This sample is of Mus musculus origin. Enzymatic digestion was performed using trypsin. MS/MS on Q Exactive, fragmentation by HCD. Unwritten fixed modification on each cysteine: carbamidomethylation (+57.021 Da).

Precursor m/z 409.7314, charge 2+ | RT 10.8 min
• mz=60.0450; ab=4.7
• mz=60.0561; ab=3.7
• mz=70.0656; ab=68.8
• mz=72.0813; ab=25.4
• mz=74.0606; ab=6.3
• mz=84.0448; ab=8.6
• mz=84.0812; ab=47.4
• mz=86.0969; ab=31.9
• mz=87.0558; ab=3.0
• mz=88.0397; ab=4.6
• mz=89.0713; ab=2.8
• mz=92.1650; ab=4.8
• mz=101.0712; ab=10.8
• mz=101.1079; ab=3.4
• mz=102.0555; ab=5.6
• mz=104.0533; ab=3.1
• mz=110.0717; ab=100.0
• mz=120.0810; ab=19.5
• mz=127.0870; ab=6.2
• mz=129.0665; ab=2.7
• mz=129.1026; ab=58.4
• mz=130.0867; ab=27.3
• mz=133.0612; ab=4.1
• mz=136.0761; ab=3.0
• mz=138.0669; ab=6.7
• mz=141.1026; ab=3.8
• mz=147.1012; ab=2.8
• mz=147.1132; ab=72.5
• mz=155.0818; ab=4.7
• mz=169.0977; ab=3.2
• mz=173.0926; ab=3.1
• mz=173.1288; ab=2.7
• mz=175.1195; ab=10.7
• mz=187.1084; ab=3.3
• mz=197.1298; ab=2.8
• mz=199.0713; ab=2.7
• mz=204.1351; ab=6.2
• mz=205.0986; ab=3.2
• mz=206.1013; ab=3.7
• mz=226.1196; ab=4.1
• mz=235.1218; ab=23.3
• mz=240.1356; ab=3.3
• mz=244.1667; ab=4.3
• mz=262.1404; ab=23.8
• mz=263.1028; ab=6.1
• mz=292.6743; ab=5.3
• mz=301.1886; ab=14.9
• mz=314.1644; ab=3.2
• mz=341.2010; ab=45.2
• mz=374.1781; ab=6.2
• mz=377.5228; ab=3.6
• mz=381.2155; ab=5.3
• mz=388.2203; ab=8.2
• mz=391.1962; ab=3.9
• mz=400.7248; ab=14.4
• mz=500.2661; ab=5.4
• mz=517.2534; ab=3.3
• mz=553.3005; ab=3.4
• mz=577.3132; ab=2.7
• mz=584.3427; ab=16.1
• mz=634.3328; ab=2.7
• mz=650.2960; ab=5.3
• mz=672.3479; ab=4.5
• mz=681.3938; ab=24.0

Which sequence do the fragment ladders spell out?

The precursor is at m/z 409.7314, its charge is 2+, and its neutral mass is 817.448 Da.

From the C-terminus, the y series, with water plus one proton (19.018) as its origin:
y1 147.1132: +128.0954 = K
y2 204.1351: +57.0219 = G
y3 301.1886: +97.0535 = P
y4 388.2203: +87.0317 = S
y6 584.3427: +196.1224 = a gap that may be P + V (this step gives no order)
y7 681.3938: +97.0511 = P
MH+ minus the last y ion: 137.06 = H

With a proton (1.007) as the starting point, the b ladder from the N-terminus reads:
b2 235.1218: +234.1145 = a gap that may be A + Y, or F + S, or H + P (this step gives no order)
b ion 672.3479: +437.2261 = an unread stretch
MH+ less water exceeds the last b ion by 128.10, corresponding to K

The steps fix HP(196.1224 Da)SPGK, where a mass stands for residues that they leave open.

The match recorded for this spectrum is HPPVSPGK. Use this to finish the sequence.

Gap 196.1224 -> PV (196.121)
Total: 817.445 Da calculated, 817.448 Da from the precursor.

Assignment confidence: 0.99
Labelled peaks:
147.1132 y1
204.1351 y2
301.1886 y3
388.2203 y4
584.3427 y6
292.6743 y6²⁺
681.3938 y7
341.2010 y7²⁺
235.1218 b2
672.3479 b7
129.1026 y1-H2O
130.0867 y1-NH3
187.1084 y2-NH3
314.1644 b3-H2O
500.2661 b5-H2O
400.7248 precursor-H2O²⁺
127.0870 PG-CO internal
155.0818 PG internal
197.1298 PV internal
381.2155 PPVS internal
60.0450 imm(S)
70.0656 imm(P)
72.0813 imm(V)
84.0812 imm(K-NH3)
101.1079 imm(K)
110.0717 imm(H)